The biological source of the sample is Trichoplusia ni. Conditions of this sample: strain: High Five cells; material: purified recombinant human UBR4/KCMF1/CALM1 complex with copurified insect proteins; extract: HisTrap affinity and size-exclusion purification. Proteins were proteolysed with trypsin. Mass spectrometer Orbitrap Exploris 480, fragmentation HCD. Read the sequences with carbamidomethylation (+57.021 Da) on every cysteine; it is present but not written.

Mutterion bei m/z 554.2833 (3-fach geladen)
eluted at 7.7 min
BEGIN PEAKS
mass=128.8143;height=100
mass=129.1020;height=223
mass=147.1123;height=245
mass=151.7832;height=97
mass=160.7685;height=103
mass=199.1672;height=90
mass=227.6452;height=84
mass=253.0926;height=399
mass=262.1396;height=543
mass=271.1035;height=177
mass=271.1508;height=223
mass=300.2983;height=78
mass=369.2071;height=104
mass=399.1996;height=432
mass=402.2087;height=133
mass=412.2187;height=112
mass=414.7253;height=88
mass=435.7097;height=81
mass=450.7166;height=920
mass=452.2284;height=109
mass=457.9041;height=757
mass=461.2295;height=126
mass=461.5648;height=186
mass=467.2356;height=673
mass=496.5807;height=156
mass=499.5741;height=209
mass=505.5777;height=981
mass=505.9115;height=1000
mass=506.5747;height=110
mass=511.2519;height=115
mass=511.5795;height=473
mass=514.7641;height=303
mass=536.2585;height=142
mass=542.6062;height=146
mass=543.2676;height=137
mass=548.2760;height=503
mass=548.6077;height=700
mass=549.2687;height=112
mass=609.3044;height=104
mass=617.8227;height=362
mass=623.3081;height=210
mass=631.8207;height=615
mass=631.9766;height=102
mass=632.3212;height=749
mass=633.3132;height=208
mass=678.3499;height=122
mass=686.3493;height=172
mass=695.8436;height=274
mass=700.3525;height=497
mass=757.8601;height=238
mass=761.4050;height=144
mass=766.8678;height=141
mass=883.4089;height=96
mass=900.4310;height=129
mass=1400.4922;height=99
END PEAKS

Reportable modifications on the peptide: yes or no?
No, nothing to report.

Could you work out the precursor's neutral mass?
1659.828 Da, i.e. (m/z − 1.00728) × 3.

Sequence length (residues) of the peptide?
The peptide is 15 residues long.

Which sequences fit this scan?
GGRPSRSSDKPHHDK
Confidence in the match: 0.90
Alternatives: none found

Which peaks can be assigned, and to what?
147.1123,y1
262.1396,y2
399.1996,y3
536.2585,y4
633.3132,y5
761.4050,y6
695.8436,y12^2+
271.1508,b3
900.4310,b9
450.7166,b9^2+
514.7641,b10^2+
631.8207,b12^2+
700.3525,b13^2+
757.8601,b14^2+
129.1020,y1-18
883.4089,b9-17
623.3081,b12-17^2+
548.2760,precursor-18^3+
548.6077,precursor-17^3+
253.0926,internal HD
632.3212,b12^2+ M+1

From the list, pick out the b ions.
b3, b9, b10, b12, b13 and b14.

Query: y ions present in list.
y1, y2, y3, y4, y5, y6 and y12.